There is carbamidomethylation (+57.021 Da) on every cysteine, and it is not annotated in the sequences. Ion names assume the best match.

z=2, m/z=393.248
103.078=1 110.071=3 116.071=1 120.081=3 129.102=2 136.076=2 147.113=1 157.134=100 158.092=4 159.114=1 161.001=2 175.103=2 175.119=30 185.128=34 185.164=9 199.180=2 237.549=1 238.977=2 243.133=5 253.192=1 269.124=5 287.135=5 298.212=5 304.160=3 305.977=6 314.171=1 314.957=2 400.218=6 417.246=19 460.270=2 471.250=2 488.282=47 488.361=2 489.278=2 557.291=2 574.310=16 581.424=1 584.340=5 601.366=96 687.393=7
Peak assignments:
- a2, 157.134
- y1-NH3, 158.092
- y1, 175.119
- b2, 185.128
- internal-LE, 243.133
- y2-NH3, 287.135
- b3, 298.212
- y2, 304.160
- internal-ALE, 314.171
- y3-NH3, 400.218
- y3, 417.246
- y4, 488.282
- y5-NH3, 584.340
- y5, 601.366
Match: AILALER
Posterior probability: 0.99
Modified residues: none; Elemental formula: C35H64N10O10; Explained intensity: 82%; Bonds covered: 5 of 6; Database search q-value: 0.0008; Species: Homo sapiens; Observed mass: 784.481 Da

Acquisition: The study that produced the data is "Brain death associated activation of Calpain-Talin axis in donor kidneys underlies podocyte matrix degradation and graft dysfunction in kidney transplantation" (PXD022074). The biological source of the sample is Homo sapiens. Sample conditions: run type: fraction series; material: kidney cortex biopsy, pooled; fraction: gel slice 06. The proteins had been digested by trypsin. The peptides were measured on Q Exactive HF.